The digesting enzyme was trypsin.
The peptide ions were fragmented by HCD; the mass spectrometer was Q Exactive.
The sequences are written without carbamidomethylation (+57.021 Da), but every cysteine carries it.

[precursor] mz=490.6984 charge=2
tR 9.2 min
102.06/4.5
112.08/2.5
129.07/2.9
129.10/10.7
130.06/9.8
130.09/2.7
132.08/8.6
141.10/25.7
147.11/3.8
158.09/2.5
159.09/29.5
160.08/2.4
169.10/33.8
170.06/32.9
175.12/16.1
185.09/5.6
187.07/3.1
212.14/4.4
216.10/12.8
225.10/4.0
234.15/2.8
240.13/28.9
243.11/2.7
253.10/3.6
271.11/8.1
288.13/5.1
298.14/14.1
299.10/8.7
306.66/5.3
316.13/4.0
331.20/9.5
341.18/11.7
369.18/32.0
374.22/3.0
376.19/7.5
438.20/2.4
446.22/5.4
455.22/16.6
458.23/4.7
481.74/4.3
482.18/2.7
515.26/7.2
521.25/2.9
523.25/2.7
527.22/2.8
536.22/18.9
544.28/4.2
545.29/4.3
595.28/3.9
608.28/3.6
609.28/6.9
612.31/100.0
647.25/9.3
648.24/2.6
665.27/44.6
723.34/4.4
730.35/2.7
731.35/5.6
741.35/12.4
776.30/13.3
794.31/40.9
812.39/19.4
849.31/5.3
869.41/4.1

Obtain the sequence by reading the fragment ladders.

The precursor ion at m/z 490.6984 carries charge 2+, so its neutral mass is 979.382 Da.

y ions in order from the C-terminus, measured from water plus a proton (19.018):
y1 175.12: +156.10 = R
y3 376.19: +201.07 = a gap, perhaps N + S
y4 536.22: +160.03 = C(+57.02)
y5 665.27: +129.05 = E
y6 794.31: +129.04 = E
Between the last y ion and the whole peptide (MH+): 186.08 = W

So far the sequence reads WEEC[201.07 Da]R, with masses in place of the unread parts.

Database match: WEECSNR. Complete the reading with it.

The gap of 201.07 is SN, calculated 201.075.
The peptide's calculated mass is 979.382 Da.

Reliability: 0.99
Annotated peaks: 102.06 immonium E; 158.09 y1-NH3; 159.09 immonium W; 175.12 y1; 288.13 a2; 316.13 b2; 376.19 y3; 482.18 precursor-NH3^2; 536.22 y4; 647.25 y5-H2O; 648.24 y5-NH3; 665.27 y5; 776.30 y6-H2O; 794.31 y6